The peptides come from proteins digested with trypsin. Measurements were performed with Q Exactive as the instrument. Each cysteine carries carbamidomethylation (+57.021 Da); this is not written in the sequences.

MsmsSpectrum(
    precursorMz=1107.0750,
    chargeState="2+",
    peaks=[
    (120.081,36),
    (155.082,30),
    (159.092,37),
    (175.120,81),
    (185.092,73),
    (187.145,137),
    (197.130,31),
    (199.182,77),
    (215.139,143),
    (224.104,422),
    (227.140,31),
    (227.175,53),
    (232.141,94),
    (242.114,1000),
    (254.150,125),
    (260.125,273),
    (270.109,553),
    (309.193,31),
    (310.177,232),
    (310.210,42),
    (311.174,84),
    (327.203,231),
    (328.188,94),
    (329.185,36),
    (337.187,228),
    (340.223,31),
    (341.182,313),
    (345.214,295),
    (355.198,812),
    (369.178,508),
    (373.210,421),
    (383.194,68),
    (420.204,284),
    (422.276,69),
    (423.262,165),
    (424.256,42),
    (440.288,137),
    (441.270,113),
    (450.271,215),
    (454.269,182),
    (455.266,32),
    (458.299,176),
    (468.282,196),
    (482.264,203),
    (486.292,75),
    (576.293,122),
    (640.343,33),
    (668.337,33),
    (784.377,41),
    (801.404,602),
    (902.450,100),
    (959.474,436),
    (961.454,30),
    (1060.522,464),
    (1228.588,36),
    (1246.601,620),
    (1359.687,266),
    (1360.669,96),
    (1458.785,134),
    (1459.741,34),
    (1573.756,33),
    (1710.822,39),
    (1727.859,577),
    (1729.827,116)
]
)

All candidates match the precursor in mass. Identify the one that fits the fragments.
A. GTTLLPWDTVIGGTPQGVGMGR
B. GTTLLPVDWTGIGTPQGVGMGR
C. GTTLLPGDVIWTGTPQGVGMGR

The answer is C. Count the b and y ions that match: 11 for A, 11 for B and 14 for C.

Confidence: very strong
Peak assignments: b3-18 242.114 | b4-18 355.198 | y12 1246.601 | y8 801.404 | y17 1727.859 | int PGD 270.109 | int PGDV 369.178 | y11 1060.522 | y10 959.474 | b4 373.210 | a4 345.214 | y4 420.204 | b3 260.125 | y13 1359.687 | int PGDVI 482.264 | b5-18 468.282 | a5 458.299 | int TL 215.139 | int TL-28 187.145 | y6 576.293 | y9 902.450 | int DVI 328.188 | y2 232.141 | y1 175.120 | int LL-28 199.182 | b5 486.292 | int LPGD 383.194 | int LL 227.175 | y8-17 784.377 | y17-17 1710.822 | Imm-W 159.092 | y12-18 1228.588 | int PGDVIW 668.337 | int TL-18 197.130 | int PG 155.082